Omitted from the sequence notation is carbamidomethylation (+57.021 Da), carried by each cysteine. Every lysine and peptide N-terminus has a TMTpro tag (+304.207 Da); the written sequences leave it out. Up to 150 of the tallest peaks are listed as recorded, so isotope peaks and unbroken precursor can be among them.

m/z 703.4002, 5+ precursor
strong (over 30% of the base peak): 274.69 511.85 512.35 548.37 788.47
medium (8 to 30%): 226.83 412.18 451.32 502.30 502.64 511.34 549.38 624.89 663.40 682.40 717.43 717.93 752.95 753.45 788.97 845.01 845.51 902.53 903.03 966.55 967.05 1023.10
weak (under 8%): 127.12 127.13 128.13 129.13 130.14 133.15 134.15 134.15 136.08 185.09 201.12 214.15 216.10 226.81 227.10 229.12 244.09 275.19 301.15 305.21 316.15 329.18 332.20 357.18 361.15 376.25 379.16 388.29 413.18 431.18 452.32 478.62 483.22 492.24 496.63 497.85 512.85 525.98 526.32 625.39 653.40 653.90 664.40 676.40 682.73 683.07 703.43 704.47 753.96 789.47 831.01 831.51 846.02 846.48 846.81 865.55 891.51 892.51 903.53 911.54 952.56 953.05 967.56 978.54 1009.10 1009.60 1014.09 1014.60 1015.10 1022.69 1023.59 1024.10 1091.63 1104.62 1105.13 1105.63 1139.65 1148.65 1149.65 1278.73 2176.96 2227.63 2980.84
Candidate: ATLKPEGQAALDQLYSQLSNLDPK, 99%
Chemical formula: C138[13C]21H261N33[15N]6O48
Calculated mass: 3511.9708 Da
Cleavages seen: 15 of 23
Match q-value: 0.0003
Order not fixed by the main ion series: T2-K4, P5-E6, S16-L21
Assigned peaks:
* 511.85 = b4²⁺
* 548.37 = y2
* 274.69 = y2²⁺
* 512.35 = b4²⁺+i
* 788.47 = b10²⁺
* 451.32 = y1
* 788.97 = b10²⁺+i
* 752.95 = b9²⁺
* 717.43 = b8²⁺
* 966.55 = b13²⁺
* 902.53 = b12²⁺
* 549.38 = y2+i
* 967.05 = b13²⁺+i
* 753.45 = b9²⁺+i
* 903.03 = b12²⁺+i
* 845.01 = b11²⁺
* 663.40 = y3
* 624.89 = b6²⁺
* 717.93 = b8²⁺+i
* 412.18 = internal PEGQ
* 1023.10 = b14²⁺
* 845.51 = b11²⁺+i
* 1023.59 = b14²⁺+i
* 789.47 = b10²⁺+2i
* 275.19 = y2²⁺+i
* 653.40 = b7²⁺
* 134.15 = tag reporter
* 625.39 = b6²⁺+i
* 134.15 = tag reporter
* 512.85 = b4²⁺+2i
* 357.18 = internal LDQ
* 133.15 = tag reporter
* 130.14 = tag reporter
* 229.12 = internal LD
* 136.08 = imm Y
* 127.13 = tag reporter
* 127.12 = tag reporter
* 1022.69 = b4
* 244.09 = internal DQ
* 967.56 = b13²⁺+2i
* 201.12 = internal LS
* 216.10 = internal SQ
* 128.13 = tag reporter
* 753.96 = b9²⁺+2i
* 452.32 = y1+i
* 329.18 = internal SQL
* 903.53 = b12²⁺+2i
* 227.10 = internal PE
* 664.40 = y3+i
* 305.21 = tag ion
* 483.22 = internal PEGQA
* 1024.10 = b14²⁺+2i
* 376.25 = b1
* 361.15 = internal YSQ-H2O
* 653.90 = b7²⁺+i
* 846.02 = b11²⁺+2i
* 1104.62 = b15²⁺
* 492.24 = internal QLYS
* 379.16 = internal YSQ
* 332.20 = y3²⁺
* 129.13 = tag reporter
* 413.18 = internal PEGQ+i
* 1105.63 = b15²⁺+2i
* 1105.13 = b15²⁺+i
* 1014.09 = b14-H2O²⁺
* 1015.10 = b14-H2O²⁺+2i
* 1014.60 = b14-H2O²⁺+i

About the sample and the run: Protein digestion was performed with trypsin. Recorded on Orbitrap Fusion Lumos.